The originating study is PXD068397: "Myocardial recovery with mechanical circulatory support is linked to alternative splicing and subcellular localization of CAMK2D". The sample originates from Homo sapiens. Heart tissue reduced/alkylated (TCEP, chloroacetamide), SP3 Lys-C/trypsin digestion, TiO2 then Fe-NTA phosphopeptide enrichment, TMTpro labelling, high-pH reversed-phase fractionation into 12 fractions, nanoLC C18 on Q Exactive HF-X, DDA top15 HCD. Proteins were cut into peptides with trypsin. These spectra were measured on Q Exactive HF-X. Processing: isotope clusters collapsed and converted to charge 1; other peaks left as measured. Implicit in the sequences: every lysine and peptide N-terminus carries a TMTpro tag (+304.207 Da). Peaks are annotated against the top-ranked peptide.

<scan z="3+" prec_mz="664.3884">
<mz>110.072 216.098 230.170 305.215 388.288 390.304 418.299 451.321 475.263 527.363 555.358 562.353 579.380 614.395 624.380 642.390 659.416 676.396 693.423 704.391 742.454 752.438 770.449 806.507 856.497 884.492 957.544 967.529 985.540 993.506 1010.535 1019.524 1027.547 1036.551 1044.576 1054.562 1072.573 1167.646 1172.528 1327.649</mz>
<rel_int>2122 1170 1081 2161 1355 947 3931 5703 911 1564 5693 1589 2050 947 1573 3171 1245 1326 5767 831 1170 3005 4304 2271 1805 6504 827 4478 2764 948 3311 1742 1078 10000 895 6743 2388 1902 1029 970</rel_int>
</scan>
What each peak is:
451.321 y1
579.380 y2
693.423 y3
806.507 y4
418.299 b1
555.358 b2
642.390 b3
770.449 b4
884.492 b5
985.540 b6
1072.573 b7
562.353 y2-NH3
676.396 y3-NH3
624.380 b3-H2O
752.438 b4-H2O
967.529 b6-H2O
1054.562 b7-H2O
1167.646 b8-H2O
390.304 a1
527.363 a2
614.395 a3
742.454 a4
856.497 a5
957.544 a6
1044.576 a7
216.098 int. SQ
110.072 imm(H)
305.215 whole tag
Candidate: LHSQNTSLINQK [99%]
Mods: only the fixed ones
Elemental formula: C74[13C]14H149N21[15N]4O26
Precursor mass error: -1.2 ppm
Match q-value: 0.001
Observed mass: 1990.143 Da
Order not shown by the fragments: none